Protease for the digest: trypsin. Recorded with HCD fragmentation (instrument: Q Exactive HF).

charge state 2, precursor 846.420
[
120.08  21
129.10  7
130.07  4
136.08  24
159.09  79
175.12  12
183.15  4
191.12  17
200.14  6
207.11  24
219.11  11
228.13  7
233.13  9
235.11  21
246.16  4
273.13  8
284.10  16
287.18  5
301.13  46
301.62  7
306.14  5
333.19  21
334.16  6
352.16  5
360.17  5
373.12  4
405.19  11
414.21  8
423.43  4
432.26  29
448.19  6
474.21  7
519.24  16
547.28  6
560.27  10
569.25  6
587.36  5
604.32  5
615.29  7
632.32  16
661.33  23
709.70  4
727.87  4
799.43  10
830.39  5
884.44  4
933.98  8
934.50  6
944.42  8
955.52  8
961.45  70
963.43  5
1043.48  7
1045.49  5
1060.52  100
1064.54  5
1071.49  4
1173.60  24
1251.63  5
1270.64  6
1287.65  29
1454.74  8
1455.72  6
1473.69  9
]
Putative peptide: AFWNIVNWNDVSAR
Est. probability: 99%
Intensity explained: 70%; Bond coverage: 11 of 13; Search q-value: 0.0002; Residues whose order the peaks leave open: A1-F2, N7-W8
Fragment assignments:
immonium F: 120.08
immonium W: 159.09
y1: 175.12
a2: 191.12
internal NI-CO: 200.14
b2: 219.11
internal NI: 228.13
y2: 246.16
internal WN-CO: 273.13
internal WN: 301.13
y3: 333.19
internal FW: 334.16
b3: 405.19
internal WNI: 414.21
y4: 432.26
b4: 519.24
y5: 547.28
a5: 604.32
b5-NH3: 615.29
b5: 632.32
y6: 661.33
y7-NH3: 830.39
y8-NH3: 944.42
y8: 961.45
y9-NH3: 1043.48
y9: 1060.52
y10: 1173.60
y11: 1287.65
y12-H2O: 1455.72